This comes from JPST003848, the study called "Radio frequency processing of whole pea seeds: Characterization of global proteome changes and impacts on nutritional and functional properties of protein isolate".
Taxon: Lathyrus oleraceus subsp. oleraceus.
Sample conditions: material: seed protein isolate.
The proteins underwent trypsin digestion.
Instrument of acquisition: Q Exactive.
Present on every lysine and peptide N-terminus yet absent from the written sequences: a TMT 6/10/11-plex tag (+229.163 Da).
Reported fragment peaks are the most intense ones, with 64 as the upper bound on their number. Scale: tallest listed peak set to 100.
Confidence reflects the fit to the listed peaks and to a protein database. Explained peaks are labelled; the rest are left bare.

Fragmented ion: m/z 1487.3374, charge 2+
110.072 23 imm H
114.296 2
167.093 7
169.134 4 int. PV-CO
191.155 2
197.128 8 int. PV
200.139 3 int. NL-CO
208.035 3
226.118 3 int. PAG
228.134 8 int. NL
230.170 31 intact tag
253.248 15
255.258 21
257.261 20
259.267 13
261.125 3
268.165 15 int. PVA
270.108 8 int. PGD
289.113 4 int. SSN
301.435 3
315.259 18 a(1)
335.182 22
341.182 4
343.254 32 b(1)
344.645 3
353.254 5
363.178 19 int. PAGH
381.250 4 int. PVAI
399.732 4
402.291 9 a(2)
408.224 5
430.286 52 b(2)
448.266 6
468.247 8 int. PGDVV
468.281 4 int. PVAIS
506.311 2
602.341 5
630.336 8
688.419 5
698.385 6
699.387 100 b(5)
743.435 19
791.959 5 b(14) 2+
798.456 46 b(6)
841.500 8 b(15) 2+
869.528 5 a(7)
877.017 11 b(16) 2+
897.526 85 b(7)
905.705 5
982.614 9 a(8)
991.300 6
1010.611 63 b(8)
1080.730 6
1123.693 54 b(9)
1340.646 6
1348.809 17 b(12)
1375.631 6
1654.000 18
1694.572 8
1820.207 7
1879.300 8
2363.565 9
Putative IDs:
#1 LSPGDVVIIPAGHPVAISASSNLNLVGF, probability 90%
Monoisotopic mass: 2972.6538 Da
Share of listed intensity explained: 71%
Bond coverage: 11 of 27
Organism: Pisum sativum
Observed mass: 2972.660 Da
Stretches of unproven order: P3-D5, P10-G12, H13-P14, I17-F28